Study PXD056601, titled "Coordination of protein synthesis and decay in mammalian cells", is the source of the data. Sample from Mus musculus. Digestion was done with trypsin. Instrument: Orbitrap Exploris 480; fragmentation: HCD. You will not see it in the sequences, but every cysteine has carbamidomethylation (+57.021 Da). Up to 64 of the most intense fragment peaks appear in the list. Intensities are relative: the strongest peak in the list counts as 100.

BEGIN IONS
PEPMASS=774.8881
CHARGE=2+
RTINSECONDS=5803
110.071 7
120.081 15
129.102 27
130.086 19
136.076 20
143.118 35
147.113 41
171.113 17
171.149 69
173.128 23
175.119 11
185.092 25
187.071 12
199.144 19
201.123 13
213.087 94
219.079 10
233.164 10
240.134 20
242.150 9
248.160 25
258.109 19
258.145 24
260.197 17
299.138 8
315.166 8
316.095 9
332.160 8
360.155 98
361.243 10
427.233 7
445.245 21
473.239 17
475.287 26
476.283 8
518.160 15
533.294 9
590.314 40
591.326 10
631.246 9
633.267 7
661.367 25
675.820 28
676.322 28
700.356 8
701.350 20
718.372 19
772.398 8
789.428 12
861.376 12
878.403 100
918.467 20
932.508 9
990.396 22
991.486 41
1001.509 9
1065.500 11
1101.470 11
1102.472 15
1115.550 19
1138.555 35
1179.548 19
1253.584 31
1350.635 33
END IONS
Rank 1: VVPDFICQGGDITK (0.99)
Mods: only the fixed ones; Intensity explained: 61%; Cleavages seen: 11 of 13; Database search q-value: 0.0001; Neutral mass: 1547.762 Da; Residues whose order the peaks leave open: G10-D11
Identified fragments: F immonium 120.081, y1-H2O 129.102, y1-NH3 130.086, y1 147.113, a2 171.149, internal-PD-CO 185.092, b2 199.144, internal-PD 213.087, y2 248.160, internal-PDF 360.155, y3 361.243, internal-PDFI 473.239, y5 533.294, y6 590.314, internal-PDFIC 633.267, y12²⁺ 675.820, y12²⁺ isotope 676.322, y7-H2O 700.356, y7-NH3 701.350, y7 718.372, y8-NH3 861.376, y8 878.403, y9 991.486, y10 1138.555, y11 1253.584, y12 1350.635